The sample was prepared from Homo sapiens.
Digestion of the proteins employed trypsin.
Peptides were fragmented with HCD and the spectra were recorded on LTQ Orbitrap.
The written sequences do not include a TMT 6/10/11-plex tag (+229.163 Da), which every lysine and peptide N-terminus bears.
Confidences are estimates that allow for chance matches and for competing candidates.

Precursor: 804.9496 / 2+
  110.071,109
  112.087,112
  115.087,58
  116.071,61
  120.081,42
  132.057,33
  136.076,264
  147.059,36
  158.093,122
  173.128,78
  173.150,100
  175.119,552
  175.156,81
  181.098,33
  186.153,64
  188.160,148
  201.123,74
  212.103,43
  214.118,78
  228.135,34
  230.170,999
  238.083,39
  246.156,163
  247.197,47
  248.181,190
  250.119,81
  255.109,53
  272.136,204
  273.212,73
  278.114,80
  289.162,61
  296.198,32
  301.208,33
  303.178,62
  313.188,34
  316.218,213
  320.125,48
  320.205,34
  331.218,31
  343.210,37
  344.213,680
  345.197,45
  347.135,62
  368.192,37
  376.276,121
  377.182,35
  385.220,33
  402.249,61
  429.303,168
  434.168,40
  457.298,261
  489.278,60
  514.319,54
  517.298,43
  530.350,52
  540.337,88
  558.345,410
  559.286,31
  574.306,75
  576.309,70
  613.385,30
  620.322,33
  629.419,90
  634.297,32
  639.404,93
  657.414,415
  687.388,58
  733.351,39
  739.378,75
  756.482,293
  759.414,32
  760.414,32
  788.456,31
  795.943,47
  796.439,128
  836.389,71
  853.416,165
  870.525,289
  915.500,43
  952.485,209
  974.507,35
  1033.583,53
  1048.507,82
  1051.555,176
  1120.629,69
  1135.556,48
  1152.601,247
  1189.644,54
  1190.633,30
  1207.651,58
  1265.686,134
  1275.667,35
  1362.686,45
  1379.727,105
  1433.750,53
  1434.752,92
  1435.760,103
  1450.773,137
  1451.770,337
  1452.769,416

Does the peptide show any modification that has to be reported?
None.

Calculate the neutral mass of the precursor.
1607.885 Da, where the mass equals 2 times (m/z − 1.00728).

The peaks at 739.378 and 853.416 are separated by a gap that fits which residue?
The gap equals 114.038 and corresponds to asparagine (N), which has a residue mass of 114.043.

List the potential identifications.
NLTVVNYSSINR (near certain, 99%)

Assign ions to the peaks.
tag ion at 230.170; b1 at 344.213; y1 at 175.119; b4 at 657.414; b3 at 558.345; b5 at 756.482; b6 at 870.525; immonium Y at 136.076; b2 at 457.298; y10 at 1152.601; a1 at 316.218; y8 at 952.485; y2-NH3 at 272.136; y9 at 1051.555; a2 at 429.303; y7 at 853.416; y11 at 1265.686; precursor-NH3^2+ at 796.439; y1-NH3 at 158.093; immonium R-NH3 at 112.087; b4-H2O at 639.404; a4 at 629.419; b3-H2O at 540.337; int. NY-CO at 250.119; int. NY at 278.114; int. VN at 214.118; int. TV-CO at 173.128; y6 at 739.378; int. TV at 201.123; y7-NH3 at 836.389; y5 at 576.309; b8 at 1120.629; y3 at 402.249; y2 at 289.162; y4 at 489.278; b9 at 1207.651; b9-H2O at 1189.644; b7 at 1033.583; a3 at 530.350; precursor-H2O^2+ at 795.943; int. VNY at 377.182; int. VVN at 313.188; int. IN at 228.135; y3-NH3 at 385.220; y5-NH3 at 559.286; b9-NH3 at 1190.633

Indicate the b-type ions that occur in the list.
b1, b2, b3, b4, b5, b6, b7, b8 and b9.

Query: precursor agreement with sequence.
+0.8 ppm, based on a calculated m/z of 804.9490.